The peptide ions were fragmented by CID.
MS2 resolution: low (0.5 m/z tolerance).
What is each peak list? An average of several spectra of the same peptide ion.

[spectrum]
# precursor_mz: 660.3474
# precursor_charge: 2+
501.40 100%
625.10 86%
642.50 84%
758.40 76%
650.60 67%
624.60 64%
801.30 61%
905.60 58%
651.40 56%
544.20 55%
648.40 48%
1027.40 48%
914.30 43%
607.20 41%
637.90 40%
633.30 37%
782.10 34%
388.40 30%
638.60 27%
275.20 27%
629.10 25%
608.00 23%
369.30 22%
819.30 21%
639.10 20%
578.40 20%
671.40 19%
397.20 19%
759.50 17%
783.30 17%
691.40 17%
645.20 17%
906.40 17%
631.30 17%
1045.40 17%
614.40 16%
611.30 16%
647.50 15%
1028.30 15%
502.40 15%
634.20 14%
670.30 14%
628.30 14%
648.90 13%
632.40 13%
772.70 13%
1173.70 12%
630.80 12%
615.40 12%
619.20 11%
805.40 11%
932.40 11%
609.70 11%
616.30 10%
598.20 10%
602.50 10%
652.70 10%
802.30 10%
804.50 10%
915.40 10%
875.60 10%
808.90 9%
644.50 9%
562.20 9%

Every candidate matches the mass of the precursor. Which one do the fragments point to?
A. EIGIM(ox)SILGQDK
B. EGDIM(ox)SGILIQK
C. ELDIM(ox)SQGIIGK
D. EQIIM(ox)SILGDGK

The answer is B, EGDIM(ox)SGILIQK.

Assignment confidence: near certain
Matched peaks:
y4: 501.40
y7: 758.40
b8-H2O: 801.30
y8: 905.60
b5-H2O: 544.20
y3: 388.40
y2: 275.20
b8: 819.30
y6: 671.40
b4-H2O: 397.20
y7 iso1: 759.50
y8 iso1: 906.40
b6-H2O: 631.30
b10: 1045.40
y5: 614.40
y4 iso1: 502.40
b11: 1173.70
b9: 932.40
b8-H2O iso1: 802.30
b5: 562.20